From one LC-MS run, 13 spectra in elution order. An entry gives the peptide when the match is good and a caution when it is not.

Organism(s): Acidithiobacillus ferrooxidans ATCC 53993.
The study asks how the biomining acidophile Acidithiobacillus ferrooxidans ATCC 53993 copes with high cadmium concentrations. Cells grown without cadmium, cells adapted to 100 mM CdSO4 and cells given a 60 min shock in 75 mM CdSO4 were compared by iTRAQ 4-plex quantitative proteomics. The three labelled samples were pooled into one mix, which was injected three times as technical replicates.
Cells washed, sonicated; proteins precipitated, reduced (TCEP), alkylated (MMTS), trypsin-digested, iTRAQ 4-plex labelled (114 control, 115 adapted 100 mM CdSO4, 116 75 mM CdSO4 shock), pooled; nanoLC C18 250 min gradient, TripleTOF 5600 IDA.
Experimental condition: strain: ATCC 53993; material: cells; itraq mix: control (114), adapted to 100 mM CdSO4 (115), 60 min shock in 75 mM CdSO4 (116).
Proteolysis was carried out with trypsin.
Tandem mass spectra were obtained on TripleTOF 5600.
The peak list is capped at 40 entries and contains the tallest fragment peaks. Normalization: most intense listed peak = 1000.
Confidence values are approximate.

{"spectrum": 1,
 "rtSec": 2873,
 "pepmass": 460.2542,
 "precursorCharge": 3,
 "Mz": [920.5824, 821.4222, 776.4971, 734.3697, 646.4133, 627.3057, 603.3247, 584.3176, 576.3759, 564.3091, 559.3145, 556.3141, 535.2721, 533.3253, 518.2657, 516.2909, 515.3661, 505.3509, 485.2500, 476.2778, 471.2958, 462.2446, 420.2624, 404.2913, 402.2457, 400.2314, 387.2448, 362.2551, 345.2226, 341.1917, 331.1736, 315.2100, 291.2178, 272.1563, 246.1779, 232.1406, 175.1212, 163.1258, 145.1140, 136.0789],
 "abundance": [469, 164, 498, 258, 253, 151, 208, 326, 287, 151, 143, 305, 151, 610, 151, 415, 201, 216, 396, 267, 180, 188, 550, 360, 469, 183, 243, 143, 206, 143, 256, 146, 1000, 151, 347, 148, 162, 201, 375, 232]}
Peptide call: (+144.10)-DAPGVYVGNAK(+144.10) (confident, 99%)
Modified residues: an iTRAQ 4-plex tag on the N-terminus and an iTRAQ 4-plex tag on K11; Formula: C56[13C]6H99N15[15N]2O18; Matched intensity: 37%; Protein: Octanoyltransferase (lipB, A0A2W1KE34)
Identified fragments: 136.0789 (Imm-Y) | 232.1406 (a1) | 291.2178 (y1) | 331.1736 (b2) | 345.2226 (y2-NH3) | 362.2551 (y2) | 400.2314 (a3) | 476.2778 (y8(2+)) | 485.2500 (b4) | 516.2909 (y4-NH3) | 533.3253 (y4) | 584.3176 (b5)

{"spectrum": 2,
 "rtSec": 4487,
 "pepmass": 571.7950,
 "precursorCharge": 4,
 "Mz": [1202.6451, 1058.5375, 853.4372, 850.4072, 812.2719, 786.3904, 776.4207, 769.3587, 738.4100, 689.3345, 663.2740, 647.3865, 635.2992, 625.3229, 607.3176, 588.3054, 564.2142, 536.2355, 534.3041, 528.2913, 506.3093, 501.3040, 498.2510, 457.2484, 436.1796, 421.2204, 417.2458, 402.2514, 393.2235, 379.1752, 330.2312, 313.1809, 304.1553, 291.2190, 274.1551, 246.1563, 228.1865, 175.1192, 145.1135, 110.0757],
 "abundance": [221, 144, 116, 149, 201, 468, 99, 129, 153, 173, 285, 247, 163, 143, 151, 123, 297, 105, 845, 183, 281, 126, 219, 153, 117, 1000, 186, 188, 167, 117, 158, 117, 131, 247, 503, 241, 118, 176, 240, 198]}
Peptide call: (+144.10)-EFILENQSGK(+144.10)PTM(+15.99)QAMR (tentative, 50%); alternatively (+144.10)-EFILENQSGK(+144.10)PTMQAM(+15.99)R (doubtful, 35%)
Protein: Ketol-acid reductoisomerase (NADP(+)) (ilvC, B5EP52)
Identified fragments under the best match: 175.1192 (y1) | 246.1563 (a1) | 274.1551 (b1) | 393.2235 (a2) | 421.2204 (b2) | 506.3093 (a3) | 534.3041 (b3) | 625.3229 (y10-NH3(2+)) | 647.3865 (b4) | 689.3345 (y11-NH3(2+)) | 776.4207 (b5) | 786.3904 (y7-CH4SO) | 850.4072 (y7) | 1202.6451 (y10-CH4SO)

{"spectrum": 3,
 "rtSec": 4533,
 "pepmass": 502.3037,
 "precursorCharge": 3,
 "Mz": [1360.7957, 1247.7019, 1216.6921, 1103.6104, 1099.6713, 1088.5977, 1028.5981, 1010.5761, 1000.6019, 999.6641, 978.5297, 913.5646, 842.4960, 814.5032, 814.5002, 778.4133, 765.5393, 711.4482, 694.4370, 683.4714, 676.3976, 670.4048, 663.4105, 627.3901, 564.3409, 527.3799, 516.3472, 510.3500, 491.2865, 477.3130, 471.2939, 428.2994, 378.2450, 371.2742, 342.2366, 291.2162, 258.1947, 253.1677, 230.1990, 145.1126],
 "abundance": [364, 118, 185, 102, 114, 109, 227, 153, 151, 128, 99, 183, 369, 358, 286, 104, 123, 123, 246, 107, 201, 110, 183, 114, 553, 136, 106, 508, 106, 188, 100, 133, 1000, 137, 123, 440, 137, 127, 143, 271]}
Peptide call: (+144.10)-LLRPSMVSVSK(+144.10) (confident, 99%)
Modified residues: an iTRAQ 4-plex tag on the N-terminus and an iTRAQ 4-plex tag on K11; Formula: C61[13C]6H121N17[15N]2O17S; Matched intensity: 63%; Protein: Protein GrpE (grpE, B5ENA4)
Identified fragments: 230.1990 (a1) | 258.1947 (b1) | 291.2162 (y1) | 371.2742 (b2) | 378.2450 (y2) | 471.2939 (b7(2+)) | 477.3130 (y3) | 510.3500 (b3-NH3) | 527.3799 (b3) | 564.3409 (y4) | 663.4105 (y5) | 694.4370 (b5-NH3) | 711.4482 (b5) | 814.5032 (a6) | 842.4960 (b6) | 978.5297 (y8) | 1000.6019 (a8) | 1010.5761 (b8-H2O) | 1028.5981 (b8) | 1247.7019 (y10)

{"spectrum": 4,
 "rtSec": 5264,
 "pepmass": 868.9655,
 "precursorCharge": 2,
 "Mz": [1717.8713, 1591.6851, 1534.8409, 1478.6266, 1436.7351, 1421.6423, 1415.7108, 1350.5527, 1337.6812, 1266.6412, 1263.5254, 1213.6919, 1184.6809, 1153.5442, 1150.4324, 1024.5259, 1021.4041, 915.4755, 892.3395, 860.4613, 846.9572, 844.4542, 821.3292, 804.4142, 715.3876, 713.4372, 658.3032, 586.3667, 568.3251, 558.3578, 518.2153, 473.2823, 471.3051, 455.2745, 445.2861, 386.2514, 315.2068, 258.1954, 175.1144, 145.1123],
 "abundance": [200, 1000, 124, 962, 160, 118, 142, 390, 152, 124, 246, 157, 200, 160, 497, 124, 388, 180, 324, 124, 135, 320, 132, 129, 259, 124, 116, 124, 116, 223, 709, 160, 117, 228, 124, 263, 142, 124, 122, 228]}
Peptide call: (+144.10)-RVAIEAGTTGLWYR (fairly confident, 90%)
Modified residues: an iTRAQ 4-plex tag on the N-terminus; Formula: C76[13C]3H125N22[15N]O21; Matched intensity: 14%; Protein: Transketolase (tkt-2, B7JBD0)
Identified fragments: 175.1144 (y1) | 471.3051 (b3) | 713.4372 (b5) | 860.4613 (parent-NH3(2+)) | 1024.5259 (y9) | 1153.5442 (y10) | 1213.6919 (b11) | 1266.6412 (y11) | 1337.6812 (y12) | 1436.7351 (y13)

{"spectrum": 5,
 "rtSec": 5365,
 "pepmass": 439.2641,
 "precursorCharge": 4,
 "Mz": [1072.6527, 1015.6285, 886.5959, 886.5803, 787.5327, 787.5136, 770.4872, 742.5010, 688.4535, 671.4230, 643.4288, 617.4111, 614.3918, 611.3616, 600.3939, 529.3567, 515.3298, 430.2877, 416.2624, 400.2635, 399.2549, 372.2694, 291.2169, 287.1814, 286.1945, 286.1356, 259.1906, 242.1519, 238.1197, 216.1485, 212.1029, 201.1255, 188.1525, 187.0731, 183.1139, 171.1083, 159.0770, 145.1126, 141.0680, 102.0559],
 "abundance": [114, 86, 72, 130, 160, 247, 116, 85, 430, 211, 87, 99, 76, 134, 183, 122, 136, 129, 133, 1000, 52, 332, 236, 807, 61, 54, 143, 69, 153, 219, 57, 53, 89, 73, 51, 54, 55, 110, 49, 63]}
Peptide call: (+144.10)-AAIPNAGEVVAAVRK(+144.10) (confident, 99%)
Modified residues: an iTRAQ 4-plex tag on the N-terminus and an iTRAQ 4-plex tag on K15; Formula: C72[13C]6H136N22[15N]2O21; Matched intensity: 74%; Protein: Alpha-ketoacid dehydrogenase subunit beta (DN052_11585, A0A2W1K304)
Identified fragments: 102.0559 (Imm-E) | 188.1525 (a1) | 212.1029 (internal PN) | 216.1485 (b1) | 259.1906 (a2) | 286.1356 (internal GEV) | 287.1814 (b2) | 291.2169 (y1) | 372.2694 (a3) | 400.2635 (b3) | 430.2877 (y2-NH3) | 529.3567 (y3-NH3) | 600.3939 (y4-NH3) | 611.3616 (b5) | 617.4111 (y4) | 671.4230 (y5-NH3) | 688.4535 (y5) | 770.4872 (y6-NH3) | 787.5327 (y6) | 886.5959 (y7) | 1015.6285 (y8) | 1072.6527 (y9)

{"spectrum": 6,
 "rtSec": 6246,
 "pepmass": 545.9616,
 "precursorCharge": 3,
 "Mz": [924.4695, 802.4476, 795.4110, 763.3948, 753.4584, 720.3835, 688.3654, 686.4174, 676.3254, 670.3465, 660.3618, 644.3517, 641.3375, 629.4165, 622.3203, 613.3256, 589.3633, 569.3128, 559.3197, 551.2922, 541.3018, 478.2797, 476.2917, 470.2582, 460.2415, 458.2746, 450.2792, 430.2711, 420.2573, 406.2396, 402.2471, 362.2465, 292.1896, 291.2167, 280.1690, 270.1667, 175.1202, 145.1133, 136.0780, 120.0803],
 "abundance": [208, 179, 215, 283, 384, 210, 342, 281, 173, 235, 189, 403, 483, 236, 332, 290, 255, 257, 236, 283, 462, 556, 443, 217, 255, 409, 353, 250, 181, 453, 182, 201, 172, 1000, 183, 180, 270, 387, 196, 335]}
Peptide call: (+144.10)-IAETEMPALM(+15.99)TIR (tentative, 60%); alternatively (+144.10)-IAETEM(+15.99)PALMTIR (doubtful, 25%)
Protein: Adenosylhomocysteinase (ahcY, A0A2W1K676)
Identified fragments under the best match: 175.1202 (y1) | 430.2711 (a3) | 458.2746 (b3) | 541.3018 (b4-H2O) | 559.3197 (b4) | 670.3465 (b5-H2O) | 688.3654 (b5) | 753.4584 (y7-CH4SO)

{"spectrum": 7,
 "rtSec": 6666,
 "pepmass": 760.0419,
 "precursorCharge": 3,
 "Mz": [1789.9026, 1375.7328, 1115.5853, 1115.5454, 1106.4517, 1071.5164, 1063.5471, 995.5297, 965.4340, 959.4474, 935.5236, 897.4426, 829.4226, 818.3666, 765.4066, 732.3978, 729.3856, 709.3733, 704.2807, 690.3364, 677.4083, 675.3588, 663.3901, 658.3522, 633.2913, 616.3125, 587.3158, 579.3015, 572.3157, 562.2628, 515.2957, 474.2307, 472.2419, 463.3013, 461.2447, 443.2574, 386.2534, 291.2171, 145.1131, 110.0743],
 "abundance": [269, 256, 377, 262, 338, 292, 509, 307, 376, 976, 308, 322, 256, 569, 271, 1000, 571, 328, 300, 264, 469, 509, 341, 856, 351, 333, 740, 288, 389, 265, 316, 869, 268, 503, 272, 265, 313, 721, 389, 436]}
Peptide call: (+144.10)-VDDIAADDM(+15.99)VLDIGPDTAK(+144.10) (fairly confident, 90%)
Modified residues: an iTRAQ 4-plex tag on the N-terminus, oxidation on M9 and an iTRAQ 4-plex tag on K19; Formula: C91[13C]6H160N22[15N]2O36S; Matched intensity: 38%; Protein: Phosphoglycerate kinase (pgk, B5ERJ0)
Identified fragments: 291.2171 (y1) | 463.3013 (y3) | 472.2419 (y8-NH3(2+)) | 474.2307 (b3) | 587.3158 (b4) | 658.3522 (b5) | 729.3856 (b6) | 732.3978 (y6) | 959.4474 (b8)

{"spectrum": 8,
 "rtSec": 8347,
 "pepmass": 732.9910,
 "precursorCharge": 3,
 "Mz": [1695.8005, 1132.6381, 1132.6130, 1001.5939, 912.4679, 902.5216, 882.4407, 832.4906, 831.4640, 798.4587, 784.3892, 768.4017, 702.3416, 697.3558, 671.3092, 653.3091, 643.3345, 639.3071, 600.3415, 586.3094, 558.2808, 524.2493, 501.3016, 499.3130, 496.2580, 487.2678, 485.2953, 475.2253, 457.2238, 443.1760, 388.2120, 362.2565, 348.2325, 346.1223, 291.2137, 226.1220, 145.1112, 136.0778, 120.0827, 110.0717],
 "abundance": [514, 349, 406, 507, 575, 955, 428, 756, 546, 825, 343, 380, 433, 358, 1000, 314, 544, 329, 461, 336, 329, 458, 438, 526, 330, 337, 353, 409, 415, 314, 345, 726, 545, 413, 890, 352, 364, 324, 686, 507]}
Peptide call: (+144.10)-ENSINC(+45.99)YTAENAVEFFR (fairly confident, 90%)
Modified residues: an iTRAQ 4-plex tag on the N-terminus and methylthio (MMTS) blocking on C6; Formula: C92[13C]3H141N24[15N]O31S2; Matched intensity: 18%; Protein: NAD(P)/FAD-dependent oxidoreductase (DN052_09350, A0A2W1K2S0)
Identified fragments: 120.0827 (Imm-F) | 136.0778 (Imm-Y) | 457.2238 (b3-H2O) | 475.2253 (b3) | 697.3558 (y5) | 702.3416 (b5) | 768.4017 (y6) | 882.4407 (y7)

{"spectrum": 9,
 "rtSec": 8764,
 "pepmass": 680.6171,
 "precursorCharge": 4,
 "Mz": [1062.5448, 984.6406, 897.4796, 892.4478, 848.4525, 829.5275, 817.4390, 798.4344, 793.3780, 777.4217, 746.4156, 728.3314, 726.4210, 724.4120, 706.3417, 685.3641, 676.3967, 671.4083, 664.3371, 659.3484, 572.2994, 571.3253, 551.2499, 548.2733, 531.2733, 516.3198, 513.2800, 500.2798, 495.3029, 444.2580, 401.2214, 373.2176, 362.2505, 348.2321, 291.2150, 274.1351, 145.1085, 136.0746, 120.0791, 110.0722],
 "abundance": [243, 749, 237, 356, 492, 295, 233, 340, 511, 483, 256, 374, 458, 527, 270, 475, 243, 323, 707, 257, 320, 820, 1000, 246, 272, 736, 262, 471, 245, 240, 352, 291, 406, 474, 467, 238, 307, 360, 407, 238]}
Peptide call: (+144.10)-GQAVAVVGGGNTAVEEALYLSNIAK(+144.10) (tentative, 60%)
Identified fragments: 136.0746 (Imm-Y) | 145.1085 (whole tag) | 291.2150 (y1) | 362.2505 (y2) | 401.2214 (b3) | 571.3253 (b5)

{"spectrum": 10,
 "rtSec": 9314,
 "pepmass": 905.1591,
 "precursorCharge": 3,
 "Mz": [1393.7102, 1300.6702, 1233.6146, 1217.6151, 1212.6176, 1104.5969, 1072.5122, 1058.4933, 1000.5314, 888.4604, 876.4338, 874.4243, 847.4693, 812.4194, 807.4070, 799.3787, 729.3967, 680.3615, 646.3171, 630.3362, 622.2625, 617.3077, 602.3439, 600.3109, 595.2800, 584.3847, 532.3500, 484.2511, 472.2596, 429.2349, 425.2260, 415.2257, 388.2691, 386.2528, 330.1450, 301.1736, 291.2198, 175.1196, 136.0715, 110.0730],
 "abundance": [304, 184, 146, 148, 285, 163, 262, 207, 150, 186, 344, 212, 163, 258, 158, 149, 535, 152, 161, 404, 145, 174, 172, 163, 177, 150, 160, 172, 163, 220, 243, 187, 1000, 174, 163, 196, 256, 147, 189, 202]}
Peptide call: (+144.10)-GPPYAVM(+15.99)PVIDPIVAGTGFSPVPK(+144.10) (fairly confident, 90%)
Modified residues: an iTRAQ 4-plex tag on the N-terminus, oxidation on M7 and an iTRAQ 4-plex tag on K24; Formula: C122[13C]6H201N27[15N]2O33S; Matched intensity: 36%; Protein: Rusticyanin (rus, B7JAQ0)
Identified fragments: 291.2198 (y1) | 388.2691 (y2) | 584.3847 (y4) | 602.3439 (y11(2+)) | 630.3362 (b5) | 729.3967 (b6) | 876.4338 (b7) | 1104.5969 (y10) | 1300.6702 (b11)

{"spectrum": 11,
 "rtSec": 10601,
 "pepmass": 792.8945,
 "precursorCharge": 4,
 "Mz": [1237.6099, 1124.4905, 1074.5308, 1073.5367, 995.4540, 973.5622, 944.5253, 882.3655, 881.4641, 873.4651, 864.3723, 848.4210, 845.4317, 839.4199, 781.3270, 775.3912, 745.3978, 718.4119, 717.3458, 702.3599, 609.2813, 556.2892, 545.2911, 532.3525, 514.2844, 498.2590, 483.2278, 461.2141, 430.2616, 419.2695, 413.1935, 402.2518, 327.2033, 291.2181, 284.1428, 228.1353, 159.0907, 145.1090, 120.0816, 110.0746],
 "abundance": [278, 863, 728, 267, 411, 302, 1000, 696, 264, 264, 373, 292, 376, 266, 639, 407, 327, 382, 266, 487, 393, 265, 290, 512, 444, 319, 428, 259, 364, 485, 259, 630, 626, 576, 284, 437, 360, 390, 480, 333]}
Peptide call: (+144.10)-MM(+15.99)SVGDTLELLSTDAGSAADVPEWIQK(+144.10) (leaning, 70%); alternatively (+144.10)-M(+15.99)MSVGDTLELLSTDAGSAADVPEWIQK(+144.10) (doubtful, 20%)
Protein: Sulfurtransferase TusA family protein (DN052_09345, A0A2W1KF26)
Identified fragments under the best match: 145.1090 (whole tag) | 159.0907 (Imm-W) | 419.2695 (y2) | 532.3525 (y3) | 609.2813 (b4) | 781.3270 (b6) | 864.3723 (b7-H2O) | 882.3655 (b7) | 944.5253 (y6) | 995.4540 (b8) | 1124.4905 (b9)

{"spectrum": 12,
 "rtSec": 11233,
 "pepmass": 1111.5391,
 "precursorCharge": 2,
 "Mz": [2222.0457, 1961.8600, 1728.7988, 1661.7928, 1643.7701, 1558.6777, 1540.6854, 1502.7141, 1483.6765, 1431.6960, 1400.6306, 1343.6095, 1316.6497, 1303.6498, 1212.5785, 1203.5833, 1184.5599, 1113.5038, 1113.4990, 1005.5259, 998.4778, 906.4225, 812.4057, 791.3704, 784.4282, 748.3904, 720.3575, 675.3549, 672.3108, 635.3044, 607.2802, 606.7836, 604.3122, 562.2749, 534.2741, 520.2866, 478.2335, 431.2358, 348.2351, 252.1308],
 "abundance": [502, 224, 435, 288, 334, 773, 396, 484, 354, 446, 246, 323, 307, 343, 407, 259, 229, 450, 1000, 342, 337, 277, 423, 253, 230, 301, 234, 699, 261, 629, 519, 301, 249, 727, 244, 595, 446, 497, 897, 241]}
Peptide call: (+144.10)-AFDEIADLLEIEDANPFR (fairly confident, 90%)
Modified residues: an iTRAQ 4-plex tag on the N-terminus; Formula: C97[13C]3H152N23[15N]O33; Matched intensity: 20%; Protein: DNA polymerase beta (DN052_11750, A0A2W1KF16)
Identified fragments: 478.2335 (b3) | 604.3122 (y5) | 607.2802 (b4) | 720.3575 (b5) | 906.4225 (b7) | 1203.5833 (y10) | 1316.6497 (y11) | 1431.6960 (y12) | 1502.7141 (y13)

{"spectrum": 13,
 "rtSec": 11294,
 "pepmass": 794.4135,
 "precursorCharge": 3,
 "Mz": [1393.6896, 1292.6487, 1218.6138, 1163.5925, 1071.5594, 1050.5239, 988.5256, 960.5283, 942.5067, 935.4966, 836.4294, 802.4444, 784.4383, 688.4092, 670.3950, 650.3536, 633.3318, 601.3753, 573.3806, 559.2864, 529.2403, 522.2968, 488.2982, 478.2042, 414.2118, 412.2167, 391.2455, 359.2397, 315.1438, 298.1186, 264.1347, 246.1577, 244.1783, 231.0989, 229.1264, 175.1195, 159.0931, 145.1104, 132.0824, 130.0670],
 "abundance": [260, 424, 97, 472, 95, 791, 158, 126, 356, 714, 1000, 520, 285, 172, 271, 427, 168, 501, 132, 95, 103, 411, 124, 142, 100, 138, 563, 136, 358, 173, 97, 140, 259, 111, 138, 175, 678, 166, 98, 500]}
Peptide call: (+144.10)-VFPISNWTELDVWQYIAR (confident, 99%)
Modified residues: an iTRAQ 4-plex tag on the N-terminus; Formula: C111[13C]3H165N26[15N]O29; Matched intensity: 85%
Identified fragments: 159.0931 (Imm-W) | 175.1195 (y1) | 229.1264 (y2-NH3) | 244.1783 (b1) | 246.1577 (y2) | 315.1438 (internal WQ) | 359.2397 (y3) | 391.2455 (b2) | 412.2167 (internal PISN) | 414.2118 (internal VWQ) | 478.2042 (internal WQY) | 488.2982 (b3) | 522.2968 (y4) | 573.3806 (a4) | 601.3753 (b4) | 633.3318 (y5-NH3) | 650.3536 (y5) | 670.3950 (b5-H2O) | 688.4092 (b5) | 784.4383 (b6-H2O) | 802.4444 (b6) | 836.4294 (y6) | 935.4966 (y7) | 960.5283 (a7) | 988.5256 (b7) | 1050.5239 (y8) | 1071.5594 (b8-H2O) | 1163.5925 (y9) | 1218.6138 (b9) | 1292.6487 (y10) | 1393.6896 (y11)